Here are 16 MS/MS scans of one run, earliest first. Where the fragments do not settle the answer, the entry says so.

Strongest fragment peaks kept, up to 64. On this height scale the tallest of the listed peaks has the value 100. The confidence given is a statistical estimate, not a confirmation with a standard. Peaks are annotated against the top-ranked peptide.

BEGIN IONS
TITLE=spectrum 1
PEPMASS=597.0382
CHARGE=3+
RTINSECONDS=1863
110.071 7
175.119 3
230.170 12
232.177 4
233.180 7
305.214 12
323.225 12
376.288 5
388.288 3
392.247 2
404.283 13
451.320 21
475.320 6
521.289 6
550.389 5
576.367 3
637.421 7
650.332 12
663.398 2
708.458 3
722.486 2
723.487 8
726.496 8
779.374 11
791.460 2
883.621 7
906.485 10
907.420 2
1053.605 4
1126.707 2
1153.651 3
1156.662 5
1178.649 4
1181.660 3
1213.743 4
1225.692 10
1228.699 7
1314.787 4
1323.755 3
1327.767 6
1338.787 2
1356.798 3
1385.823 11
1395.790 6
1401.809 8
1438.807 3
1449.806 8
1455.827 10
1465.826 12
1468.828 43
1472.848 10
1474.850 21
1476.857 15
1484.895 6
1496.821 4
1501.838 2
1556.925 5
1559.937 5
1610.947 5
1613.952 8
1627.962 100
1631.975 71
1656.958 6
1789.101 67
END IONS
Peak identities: 451.320 y1 +K[TMTpro]; 883.621 y2 +K[TMTpro]; 1126.707 y4 +QD; 1213.743 y5 +S; 1314.787 y6 +T; 1385.823 y7 +A; 404.283 b1 +[TMTpro]-V; 475.320 b2 +A; 576.367 b3 +T; 663.398 b4 +S; 791.460 b5 +Q; 906.485 b6 +D; 1338.787 b7 +K[TMTpro]; 376.288 a1; 1789.101 parent; 305.214 tag ion
Rank 1: [TMTpro]-VATSQDK[TMTpro]K[TMTpro] [highly likely]
Error: +0.0 ppm; Protein's organism: Rattus norvegicus
Probably mixed in: [TMTpro]-SEEEQSSASVK[TMTpro] (3+, m/z 596.99): 521.289 b2; 550.389 y2; 637.421 y3; 650.332 b3; 708.458 y4; 779.374 b4

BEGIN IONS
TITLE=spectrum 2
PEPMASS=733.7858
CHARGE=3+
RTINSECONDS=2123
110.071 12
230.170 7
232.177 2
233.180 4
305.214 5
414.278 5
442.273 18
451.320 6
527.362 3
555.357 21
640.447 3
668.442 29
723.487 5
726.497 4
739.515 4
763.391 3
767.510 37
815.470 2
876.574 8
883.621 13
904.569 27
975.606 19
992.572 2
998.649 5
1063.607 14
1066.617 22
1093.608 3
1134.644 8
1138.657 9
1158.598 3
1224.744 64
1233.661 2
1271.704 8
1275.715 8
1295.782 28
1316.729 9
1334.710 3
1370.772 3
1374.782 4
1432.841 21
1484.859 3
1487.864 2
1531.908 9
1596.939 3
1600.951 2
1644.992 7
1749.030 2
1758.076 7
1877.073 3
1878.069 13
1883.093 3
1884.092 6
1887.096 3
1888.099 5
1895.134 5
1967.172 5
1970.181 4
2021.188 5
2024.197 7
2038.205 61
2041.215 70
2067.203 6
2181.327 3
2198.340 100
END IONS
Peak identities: 451.320 y1 +K[TMTpro]; 883.621 y2 +K[TMTpro]; 998.649 y3 +D; 1224.744 y5 +PE; 1295.782 y6 +A; 1432.841 y7 +H; 1531.908 y8 +V; 1644.992 y9 +L; 1758.076 y10 +L; 442.273 b1 +[TMTpro]-H; 555.357 b2 +L; 668.442 b3 +L; 767.510 b4 +V; 904.569 b5 +H; 975.606 b6 +A; 1316.729 b9 +PED; 1749.030 b10 +K[TMTpro]; 414.278 a1; 527.362 a2; 640.447 a3; 739.515 a4; 876.574 a5; 110.071 imm(H); 305.214 tag ion
Rank 1: [TMTpro]-HLLVHAPEDK[TMTpro]K[TMTpro] [almost certain]
Error: -0.1 ppm; Protein's organism: Rattus norvegicus

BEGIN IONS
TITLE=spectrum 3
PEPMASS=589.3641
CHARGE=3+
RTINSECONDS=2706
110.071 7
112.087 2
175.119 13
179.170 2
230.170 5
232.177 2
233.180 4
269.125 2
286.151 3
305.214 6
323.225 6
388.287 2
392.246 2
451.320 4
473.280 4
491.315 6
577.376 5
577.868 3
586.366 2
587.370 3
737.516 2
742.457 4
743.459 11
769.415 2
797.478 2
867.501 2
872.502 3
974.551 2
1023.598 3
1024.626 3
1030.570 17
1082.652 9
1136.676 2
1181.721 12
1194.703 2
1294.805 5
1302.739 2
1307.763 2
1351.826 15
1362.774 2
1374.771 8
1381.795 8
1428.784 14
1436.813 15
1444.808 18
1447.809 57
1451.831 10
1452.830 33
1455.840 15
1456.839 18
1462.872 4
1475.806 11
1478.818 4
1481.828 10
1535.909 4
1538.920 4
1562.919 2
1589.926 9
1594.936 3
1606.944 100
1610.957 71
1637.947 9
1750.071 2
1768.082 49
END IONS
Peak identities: 175.119 y1 +R; 473.280 y4 +GLQ; 586.366 y5 +L; 742.457 y7 +GV; 737.516 b1 +[TMTpro]-K[TMTpro]; 1024.626 b4 +GTE; 286.151 y2-NH3; 112.087 imm(R-NH3); 305.214 tag ion
Rank 1: [TMTpro]-K[TMTpro]GTEGVLGLQR [highly likely]
Error: -0.1 ppm; Protein's organism: Rattus norvegicus

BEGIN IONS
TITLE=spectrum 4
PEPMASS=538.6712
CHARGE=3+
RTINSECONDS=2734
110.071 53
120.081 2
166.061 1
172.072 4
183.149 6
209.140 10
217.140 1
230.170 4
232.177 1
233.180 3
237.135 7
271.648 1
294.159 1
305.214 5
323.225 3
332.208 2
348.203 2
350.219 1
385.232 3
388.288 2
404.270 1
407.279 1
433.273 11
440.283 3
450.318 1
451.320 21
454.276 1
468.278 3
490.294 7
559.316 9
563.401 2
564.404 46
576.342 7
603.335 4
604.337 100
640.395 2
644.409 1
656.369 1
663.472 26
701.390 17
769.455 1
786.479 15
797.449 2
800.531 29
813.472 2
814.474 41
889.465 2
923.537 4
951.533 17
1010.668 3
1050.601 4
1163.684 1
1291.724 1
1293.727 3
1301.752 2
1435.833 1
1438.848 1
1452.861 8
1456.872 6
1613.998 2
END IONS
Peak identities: 451.320 y1 +K[TMTpro]; 564.404 y2 +L; 663.472 y3 +V; 800.531 y4 +H; 1010.668 y6 +PI; 433.273 b1 +[TMTpro]-Q; 490.294 b2 +G; 604.337 b3 +N; 701.390 b4 +P; 814.474 b5 +I; 951.533 b6 +H; 1050.601 b7 +V; 1163.684 b8 +L; 797.449 b5-NH3; 576.342 a3; 786.479 a5; 923.537 a6; 1613.998 parent; 172.072 internal GN; 209.140 internal HV-CO; 237.135 internal HV; 348.203 internal PIH; 350.219 internal IHV; 110.071 imm(H); 305.214 tag ion
Rank 1: [TMTpro]-QGNPIHVLK[TMTpro] [almost certain]
Error: +0.5 ppm; Protein's organism: Rattus norvegicus

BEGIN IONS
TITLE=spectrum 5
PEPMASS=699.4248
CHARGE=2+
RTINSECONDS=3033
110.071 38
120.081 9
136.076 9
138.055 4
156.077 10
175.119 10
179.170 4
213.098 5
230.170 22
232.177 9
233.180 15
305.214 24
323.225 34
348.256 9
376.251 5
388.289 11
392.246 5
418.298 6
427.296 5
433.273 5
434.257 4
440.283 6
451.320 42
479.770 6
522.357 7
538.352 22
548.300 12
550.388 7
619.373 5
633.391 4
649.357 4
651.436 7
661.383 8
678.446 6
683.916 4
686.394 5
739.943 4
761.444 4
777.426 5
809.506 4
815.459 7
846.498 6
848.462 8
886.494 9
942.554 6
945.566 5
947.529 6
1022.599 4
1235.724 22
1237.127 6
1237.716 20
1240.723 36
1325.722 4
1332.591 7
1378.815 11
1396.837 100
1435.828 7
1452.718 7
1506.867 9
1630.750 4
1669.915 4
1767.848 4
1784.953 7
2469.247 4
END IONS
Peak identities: 451.320 y1 +K[TMTpro]; 550.388 y2 +V; 1022.599 y7; 376.251 b1 +[TMTpro]-A; 433.273 b2 +G; 777.426 b5 +ALC[Carbamidomethyl]; 848.462 b6 +A; 947.529 b7 +V; 348.256 a1; 305.214 tag ion
Rank 1: [TMTpro]-AGALC[Carbamidomethyl]AVK[TMTpro] [highly likely]
Error: -0.5 ppm; Protein's organism: Rattus norvegicus

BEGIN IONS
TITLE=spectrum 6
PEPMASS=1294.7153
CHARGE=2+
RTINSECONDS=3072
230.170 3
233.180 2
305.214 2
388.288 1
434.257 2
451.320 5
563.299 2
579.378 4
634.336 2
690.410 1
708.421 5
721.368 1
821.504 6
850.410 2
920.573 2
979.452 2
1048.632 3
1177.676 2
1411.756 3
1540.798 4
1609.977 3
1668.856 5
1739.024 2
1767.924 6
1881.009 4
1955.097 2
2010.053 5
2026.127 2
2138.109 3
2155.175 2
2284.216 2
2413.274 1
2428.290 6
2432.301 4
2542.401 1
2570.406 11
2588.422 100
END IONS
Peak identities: 451.320 y1 +K[TMTpro]; 579.378 y2 +Q; 708.421 y3 +E; 821.504 y4 +L; 920.573 y5 +V; 1048.632 y6 +Q; 1177.676 y7 +E; 1609.977 y8 +K[TMTpro]; 1739.024 y9 +E; 1955.097 y11 +SE; 2026.127 y12 +A; 2155.175 y13 +E; 434.257 b1 +[TMTpro]-E; 563.299 b2 +E; 634.336 b3 +A; 721.368 b4 +S; 850.410 b5 +E; 979.452 b6 +E; 1411.756 b7 +K[TMTpro]; 1540.798 b8 +E; 1668.856 b9 +Q; 1767.924 b10 +V; 1881.009 b11 +L; 2010.053 b12 +E; 2138.109 b13 +Q; 690.410 y3-H2O; 2588.422 parent; 305.214 tag ion
Rank 1: [TMTpro]-EEASEEK[TMTpro]EQVLEQK[TMTpro] [almost certain]
Error: -0.1 ppm

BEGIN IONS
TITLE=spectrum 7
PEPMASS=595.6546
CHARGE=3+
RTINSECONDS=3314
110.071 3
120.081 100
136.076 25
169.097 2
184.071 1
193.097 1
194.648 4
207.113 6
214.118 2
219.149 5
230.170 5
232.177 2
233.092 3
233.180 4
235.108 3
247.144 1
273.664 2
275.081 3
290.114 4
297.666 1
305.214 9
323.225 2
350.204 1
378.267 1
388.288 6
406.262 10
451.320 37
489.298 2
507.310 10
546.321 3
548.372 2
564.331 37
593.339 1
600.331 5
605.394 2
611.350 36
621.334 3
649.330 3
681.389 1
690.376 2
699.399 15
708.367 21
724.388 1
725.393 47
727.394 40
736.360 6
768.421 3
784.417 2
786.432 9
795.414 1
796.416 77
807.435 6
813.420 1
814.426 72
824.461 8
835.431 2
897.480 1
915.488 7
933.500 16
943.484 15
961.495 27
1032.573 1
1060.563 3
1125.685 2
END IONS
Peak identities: 451.320 y1 +K[TMTpro]; 611.350 y2 +C[Carbamidomethyl]; 725.393 y3 +N; 824.461 y4 +V; 406.262 b1 +[TMTpro]-T; 507.310 b2 +T; 564.331 b3 +G; 727.394 b4 +Y; 814.426 b5 +S; 961.495 b6 +F; 1060.563 b7 +V; 593.339 y2-H2O; 297.666 y2-NH3++; 708.367 y3-NH3; 807.435 y4-NH3; 489.298 b2-H2O; 546.321 b3-H2O; 796.416 b5-H2O; 943.484 b6-H2O; 378.267 a1; 699.399 a4; 786.432 a5; 933.500 a6; 1032.573 a7; 207.113 internal SF-CO; 214.118 internal VN; 219.149 internal FV-CO; 235.108 internal SF; 247.144 internal FV; 275.081 internal NC[Carbamidomethyl]; 120.081 imm(F); 136.076 imm(Y); 305.214 tag ion
Rank 1: [TMTpro]-TTGYSFVNC[Carbamidomethyl]K[TMTpro] [almost certain]
Error: -0.2 ppm; Protein's organism: Rattus norvegicus

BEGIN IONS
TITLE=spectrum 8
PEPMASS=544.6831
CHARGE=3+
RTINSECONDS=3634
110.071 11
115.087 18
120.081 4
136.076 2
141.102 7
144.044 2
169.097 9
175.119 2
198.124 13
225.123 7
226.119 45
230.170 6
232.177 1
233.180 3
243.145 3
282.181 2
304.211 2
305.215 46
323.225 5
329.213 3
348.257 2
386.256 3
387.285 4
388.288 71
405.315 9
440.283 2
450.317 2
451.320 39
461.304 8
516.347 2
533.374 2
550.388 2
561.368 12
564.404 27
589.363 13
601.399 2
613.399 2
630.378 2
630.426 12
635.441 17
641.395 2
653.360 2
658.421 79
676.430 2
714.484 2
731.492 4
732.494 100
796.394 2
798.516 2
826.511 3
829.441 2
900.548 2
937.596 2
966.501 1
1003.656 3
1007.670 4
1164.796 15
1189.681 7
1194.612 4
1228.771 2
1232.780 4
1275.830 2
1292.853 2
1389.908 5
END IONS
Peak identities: 451.320 y1 +K[TMTpro]; 564.404 y2 +L; 635.441 y3 +A; 732.494 y4 +P; 1164.796 y5 +K[TMTpro]; 1292.853 y6 +Q; 1389.908 y7 +P; 900.548 b5; 714.484 y4-H2O; 1275.830 y6-NH3; 225.123 b2-H2O; 282.181 internal PAL; 601.399 internal K[TMTpro]PA; 658.421 internal PQK[TMTpro]; 826.511 internal PQK[TMTpro]PA; 305.215 tag ion
Rank 1: [Acetyl]-SLPQK[TMTpro]PALK[TMTpro] [almost certain]
Error: +0.5 ppm; Protein's organism: Rattus norvegicus

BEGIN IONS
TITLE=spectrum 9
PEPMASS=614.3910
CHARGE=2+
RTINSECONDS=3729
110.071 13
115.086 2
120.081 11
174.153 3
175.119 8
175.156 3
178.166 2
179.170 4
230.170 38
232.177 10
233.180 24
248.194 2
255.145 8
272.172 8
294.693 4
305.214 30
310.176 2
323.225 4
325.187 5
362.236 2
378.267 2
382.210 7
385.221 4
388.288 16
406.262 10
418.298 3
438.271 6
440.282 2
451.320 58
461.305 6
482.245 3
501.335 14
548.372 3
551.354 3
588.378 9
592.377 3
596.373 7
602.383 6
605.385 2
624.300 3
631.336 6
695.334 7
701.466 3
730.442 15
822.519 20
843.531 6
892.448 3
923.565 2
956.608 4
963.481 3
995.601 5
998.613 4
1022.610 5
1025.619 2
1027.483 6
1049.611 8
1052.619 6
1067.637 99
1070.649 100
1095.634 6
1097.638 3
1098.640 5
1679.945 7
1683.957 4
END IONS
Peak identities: 175.119 y1 +R; 272.172 y2 +P; 822.519 y7; 406.262 b1 +[TMTpro]-T; 602.383 b3 +PV; 730.442 b4 +Q; 843.531 b5 +L; 956.608 b6 +L; 255.145 y2-NH3; 378.267 a1; 605.385 parent-H2O++; 305.214 tag ion
Rank 1: [TMTpro]-TPVQLLPR [highly likely]
Error: +0.2 ppm

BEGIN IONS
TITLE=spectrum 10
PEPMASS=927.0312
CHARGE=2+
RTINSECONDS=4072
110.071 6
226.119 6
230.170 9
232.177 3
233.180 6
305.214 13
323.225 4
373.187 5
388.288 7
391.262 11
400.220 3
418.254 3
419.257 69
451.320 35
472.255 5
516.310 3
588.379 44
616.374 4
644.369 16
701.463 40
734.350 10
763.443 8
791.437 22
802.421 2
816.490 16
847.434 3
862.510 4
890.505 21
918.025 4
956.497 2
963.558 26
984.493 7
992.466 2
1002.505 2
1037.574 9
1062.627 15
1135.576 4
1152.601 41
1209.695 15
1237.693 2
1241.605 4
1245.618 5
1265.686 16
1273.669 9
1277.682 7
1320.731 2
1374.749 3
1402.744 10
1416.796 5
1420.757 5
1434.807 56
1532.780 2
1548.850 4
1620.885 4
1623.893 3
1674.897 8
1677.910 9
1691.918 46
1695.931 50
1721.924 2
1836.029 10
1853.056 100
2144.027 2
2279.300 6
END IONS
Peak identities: 451.320 y1 +K[TMTpro]; 588.379 y2 +H; 701.463 y3 +I; 816.490 y4 +D; 963.558 y5 +F; 1062.627 y6 +V; 1209.695 y7 +F; 1434.807 y9 +PQ; 419.257 b1 +[TMTpro]-N; 516.310 b2 +P; 644.369 b3 +Q; 791.437 b4 +F; 890.505 b5 +V; 1037.574 b6 +F; 1152.601 b7 +D; 1265.686 b8 +I; 1402.744 b9 +H; 1320.731 y8-NH3; 1416.796 y9-H2O; 1135.576 b7-NH3; 391.262 a1; 616.374 a3; 763.443 a4; 862.510 a5; 1237.693 a8; 1374.749 a9; 918.025 parent-H2O++; 1853.056 parent; 226.119 internal PQ; 373.187 internal PQF; 472.255 internal PQFV; 734.350 internal PQFVFD; 110.071 imm(H); 305.214 tag ion
Rank 1: [TMTpro]-NPQFVFDIHK[TMTpro] [almost certain]
Error: -0.8 ppm

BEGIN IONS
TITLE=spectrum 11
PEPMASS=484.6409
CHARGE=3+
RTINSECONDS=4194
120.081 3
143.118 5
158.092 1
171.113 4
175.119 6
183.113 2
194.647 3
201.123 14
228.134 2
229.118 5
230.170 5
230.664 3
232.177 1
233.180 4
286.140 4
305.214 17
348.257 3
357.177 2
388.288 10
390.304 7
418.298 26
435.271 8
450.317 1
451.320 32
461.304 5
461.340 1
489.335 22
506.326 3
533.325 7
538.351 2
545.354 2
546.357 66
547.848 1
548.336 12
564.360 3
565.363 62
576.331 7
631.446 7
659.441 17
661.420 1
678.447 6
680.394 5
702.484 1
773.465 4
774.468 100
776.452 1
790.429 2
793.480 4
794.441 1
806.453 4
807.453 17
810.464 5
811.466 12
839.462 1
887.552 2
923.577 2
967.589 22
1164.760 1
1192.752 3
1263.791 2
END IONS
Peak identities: 451.320 y1 +K[TMTpro]; 565.363 y2 +N; 678.447 y3 +I; 793.480 y4 +D; 418.298 b1 +[TMTpro]-L; 489.335 b2 +A; 546.357 b3 +G; 659.441 b4 +L; 774.468 b5 +D; 887.552 b6 +I; 548.336 y2-NH3; 661.420 y3-NH3; 776.452 y4-NH3; 390.304 a1; 461.340 a2; 631.446 a4; 143.118 internal GL-CO; 171.113 internal GL; 201.123 internal LD-CO; 228.134 internal IN; 229.118 internal LD; 286.140 internal GLD; 357.177 internal AGLD; 305.214 tag ion
Rank 1: [TMTpro]-LAGLDINK[TMTpro] [almost certain]
Error: +0.3 ppm; Protein's organism: Rattus norvegicus

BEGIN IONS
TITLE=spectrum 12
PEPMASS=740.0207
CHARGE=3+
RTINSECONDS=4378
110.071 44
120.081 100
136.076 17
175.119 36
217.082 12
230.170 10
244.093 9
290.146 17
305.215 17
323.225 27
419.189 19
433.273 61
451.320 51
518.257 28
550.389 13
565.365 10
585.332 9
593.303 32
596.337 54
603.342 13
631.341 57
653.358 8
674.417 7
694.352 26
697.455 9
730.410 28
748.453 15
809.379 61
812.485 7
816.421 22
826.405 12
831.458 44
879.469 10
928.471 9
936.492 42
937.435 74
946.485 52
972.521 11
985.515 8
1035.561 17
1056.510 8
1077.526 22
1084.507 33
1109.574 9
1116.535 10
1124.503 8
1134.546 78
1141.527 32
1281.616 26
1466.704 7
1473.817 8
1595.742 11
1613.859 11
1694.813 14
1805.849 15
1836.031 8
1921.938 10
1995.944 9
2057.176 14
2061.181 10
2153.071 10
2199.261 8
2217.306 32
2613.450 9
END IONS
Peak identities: 175.119 y1 +R; 290.146 y2 +D; 419.189 y3 +E; 518.257 y4 +V; 631.341 y5 +L; 730.410 y6 +V; 831.458 y7 +T; 946.485 y8 +D; 1077.526 y9 +M; 1134.546 y10 +G; 1281.616 y11 +F; 433.273 b1 +[TMTpro]-Q; 593.303 b2 +C[Carbamidomethyl]; 694.352 b3 +T; 809.379 b4 +D; 937.435 b5 +Q; 1084.507 b6 +F; 1141.527 b7 +G; 928.471 y8-H2O; 1116.535 y10-H2O; 1124.503 b7-NH3; 1056.510 a6; 217.082 internal TD; 244.093 internal DQ; 120.081 imm(F); 305.215 tag ion
Rank 1: [TMTpro]-QC[Carbamidomethyl]TDQFGMDTVLVEDR [almost certain]
Error: +1.6 ppm; Protein's organism: Rattus norvegicus

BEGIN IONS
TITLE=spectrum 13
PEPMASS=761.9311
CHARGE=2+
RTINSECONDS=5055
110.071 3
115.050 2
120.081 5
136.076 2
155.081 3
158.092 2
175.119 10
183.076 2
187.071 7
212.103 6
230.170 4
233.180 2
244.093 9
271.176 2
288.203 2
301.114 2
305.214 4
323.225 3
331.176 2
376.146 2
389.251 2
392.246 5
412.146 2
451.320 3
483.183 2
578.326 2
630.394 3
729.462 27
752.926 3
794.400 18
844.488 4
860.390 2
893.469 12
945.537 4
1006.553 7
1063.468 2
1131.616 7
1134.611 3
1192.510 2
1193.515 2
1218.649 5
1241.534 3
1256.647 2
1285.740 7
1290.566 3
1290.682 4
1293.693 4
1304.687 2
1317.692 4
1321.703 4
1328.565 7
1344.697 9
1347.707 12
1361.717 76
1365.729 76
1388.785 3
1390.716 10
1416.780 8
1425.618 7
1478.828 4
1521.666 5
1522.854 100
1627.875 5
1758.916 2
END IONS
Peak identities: 175.119 y1 +R; 288.203 y2 +L; 389.251 y3 +T; 630.394 y5 +IQ; 729.462 y6 +V; 844.488 y7 +D; 945.537 y8 +T; 1131.616 y9 +W; 392.246 b1 +[TMTpro]-S; 578.326 b2 +W; 794.400 b4 +TD; 893.469 b5 +V; 1006.553 b6 +I; 1134.611 b7 +Q; 158.092 y1-NH3; 271.176 y2-NH3; 752.926 parent-H2O++; 1522.854 parent; 305.214 tag ion
Rank 1: [TMTpro]-SWTDVIQTLR [about even]; alternatively [TMTpro]-SWTDVIQTIR [about even]

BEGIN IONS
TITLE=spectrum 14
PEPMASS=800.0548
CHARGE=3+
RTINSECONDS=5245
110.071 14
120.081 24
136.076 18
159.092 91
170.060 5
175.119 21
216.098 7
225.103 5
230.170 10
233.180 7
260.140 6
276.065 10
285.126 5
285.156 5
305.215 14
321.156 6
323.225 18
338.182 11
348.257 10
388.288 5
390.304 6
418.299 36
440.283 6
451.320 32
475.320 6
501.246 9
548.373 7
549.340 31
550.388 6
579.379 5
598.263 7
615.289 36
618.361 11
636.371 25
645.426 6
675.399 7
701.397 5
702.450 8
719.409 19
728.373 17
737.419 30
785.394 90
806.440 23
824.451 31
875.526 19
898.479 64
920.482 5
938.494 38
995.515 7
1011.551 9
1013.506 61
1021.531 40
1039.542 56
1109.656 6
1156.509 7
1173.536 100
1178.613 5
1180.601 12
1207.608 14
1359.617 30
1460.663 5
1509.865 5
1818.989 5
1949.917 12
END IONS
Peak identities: 175.119 y1 +R; 338.182 y2 +Y; 501.246 y3 +Y; 615.289 y4 +N; 728.373 y5 +I; 785.394 y6 +G; 898.479 y7 +L; 1013.506 y8 +D; 1173.536 y9 +C[Carbamidomethyl]; 1359.617 y10 +W; 1460.663 y11 +T; 418.299 b1 +[TMTpro]-L; 549.340 b2 +M; 636.371 b3 +S; 737.419 b4 +T; 824.451 b5 +S; 938.494 b6 +N; 1039.542 b7 +T; 321.156 y2-NH3; 598.263 y4-NH3; 1156.509 y9-NH3; 618.361 b3-H2O; 719.409 b4-H2O; 806.440 b5-H2O; 920.482 b6-H2O; 1021.531 b7-H2O; 1207.608 b8-H2O; 390.304 a1; 1011.551 a7; 216.098 internal NT; 276.065 internal C[Carbamidomethyl]D; 285.156 internal GIN; 136.076 imm(Y); 159.092 imm(W); 305.215 tag ion
Rank 1: [TMTpro]-LMSTSNTWC[Carbamidomethyl]DLGINYYR [almost certain]
Error: +0.3 ppm

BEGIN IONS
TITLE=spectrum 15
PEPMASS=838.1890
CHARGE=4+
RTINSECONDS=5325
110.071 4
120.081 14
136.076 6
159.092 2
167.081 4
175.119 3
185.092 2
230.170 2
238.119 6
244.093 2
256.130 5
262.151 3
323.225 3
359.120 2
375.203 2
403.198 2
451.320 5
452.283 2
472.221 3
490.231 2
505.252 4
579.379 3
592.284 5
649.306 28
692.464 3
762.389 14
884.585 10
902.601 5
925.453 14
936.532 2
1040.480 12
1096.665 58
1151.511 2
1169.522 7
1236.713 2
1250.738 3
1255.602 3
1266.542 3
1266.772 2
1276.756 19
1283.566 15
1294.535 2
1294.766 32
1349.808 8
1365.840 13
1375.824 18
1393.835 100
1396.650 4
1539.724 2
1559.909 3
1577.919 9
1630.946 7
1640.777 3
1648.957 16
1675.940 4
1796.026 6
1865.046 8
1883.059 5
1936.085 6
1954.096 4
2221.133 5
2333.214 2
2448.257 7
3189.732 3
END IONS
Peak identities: 175.119 y1 +R; 262.151 y2 +S; 505.252 y4 +GW; 592.284 y5 +S; 649.306 y6 +G; 762.389 y7 +I; 925.453 y8 +Y; 1040.480 y9 +D; 1169.522 y10 +E; 1283.566 y11 +N; 1396.650 y12 +L; 452.283 b1 +[TMTpro]-F; 884.585 b2 +K[TMTpro]; 1096.665 b4 +PD; 1294.766 b6 +PT; 1393.835 b7 +V; 1577.919 b9 +PS; 1648.957 b10 +A; 1796.026 b11 +F; 1883.059 b12 +S; 1954.096 b13 +A; 1151.511 y10-H2O; 1266.542 y11-NH3; 1276.756 b6-H2O; 1375.824 b7-H2O; 1559.909 b9-H2O; 1630.946 b10-H2O; 1865.046 b12-H2O; 1936.085 b13-H2O; 1266.772 a6; 1365.840 a7; 167.081 internal PS-H2O; 185.092 internal PS; 238.119 internal PSA-H2O; 244.093 internal NE; 256.130 internal PSA; 359.120 internal NED; 403.198 internal PSAF; 490.231 internal PSAFS; 120.081 imm(F); 136.076 imm(Y); 159.092 imm(W)
Rank 1: [TMTpro]-FK[TMTpro]PDPTVPSAFSALNEDYIGSGWSR [almost certain]
Error: -0.2 ppm; Protein's organism: Rattus norvegicus

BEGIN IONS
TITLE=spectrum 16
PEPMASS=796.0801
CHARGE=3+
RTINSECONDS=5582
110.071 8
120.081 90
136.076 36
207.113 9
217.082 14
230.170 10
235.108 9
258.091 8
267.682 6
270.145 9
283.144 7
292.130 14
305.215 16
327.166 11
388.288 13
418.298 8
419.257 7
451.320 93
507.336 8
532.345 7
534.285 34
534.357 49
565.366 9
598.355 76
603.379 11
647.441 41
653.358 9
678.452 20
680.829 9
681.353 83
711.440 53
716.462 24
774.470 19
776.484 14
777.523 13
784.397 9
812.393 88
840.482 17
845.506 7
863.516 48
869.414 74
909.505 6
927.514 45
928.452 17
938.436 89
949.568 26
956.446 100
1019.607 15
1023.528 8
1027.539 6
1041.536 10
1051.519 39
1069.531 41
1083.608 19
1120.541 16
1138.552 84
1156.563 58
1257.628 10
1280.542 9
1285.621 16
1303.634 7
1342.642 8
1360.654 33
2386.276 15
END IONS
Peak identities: 451.320 y1 +K[TMTpro]; 598.355 y2 +M[Oxidation]; 711.440 y3 +L; 840.482 y4 +E; 927.514 y5 +S; 1083.608 y7 +GV; 419.257 b1 +[TMTpro]-N; 534.285 b2 +D; 681.353 b3 +F; 812.393 b4 +M; 869.414 b5 +G; 956.446 b6 +S; 1069.531 b7 +L; 1156.563 b8 +S; 1303.634 b9 +F; 1360.654 b10 +G; 534.357 y2-CH4SO; 647.441 y3-CH4SO; 776.484 y4-CH4SO; 863.516 y5-CH4SO; 909.505 y5-H2O; 1019.607 y7-CH4SO; 938.436 b6-H2O; 1051.519 b7-H2O; 1138.552 b8-H2O; 1285.621 b9-H2O; 1342.642 b10-H2O; 653.358 a3; 784.397 a4; 928.452 a6; 1041.536 a7; 207.113 internal SF-CO; 217.082 internal SE; 235.108 internal SF; 292.130 internal SFG; 120.081 imm(F); 305.215 tag ion
Rank 1: [TMTpro]-NDFMGSLSFGVSELM[Oxidation]K[TMTpro] [almost certain]
Error: -0.9 ppm; Protein's organism: Rattus norvegicus

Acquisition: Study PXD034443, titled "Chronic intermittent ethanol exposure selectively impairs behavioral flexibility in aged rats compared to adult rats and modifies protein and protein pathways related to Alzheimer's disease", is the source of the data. Sample source (organism): Rattus norvegicus. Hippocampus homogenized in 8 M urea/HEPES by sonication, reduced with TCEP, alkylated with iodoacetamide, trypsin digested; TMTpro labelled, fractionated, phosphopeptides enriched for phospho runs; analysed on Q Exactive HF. Conditions of this sample: material: hippocampus; time: aged (70 weeks old at start); tmt mix: ethanol gavage and water gavage rats; fraction: 12. Proteolytic enzyme: trypsin. Mass spectrometer used: Q Exactive HF.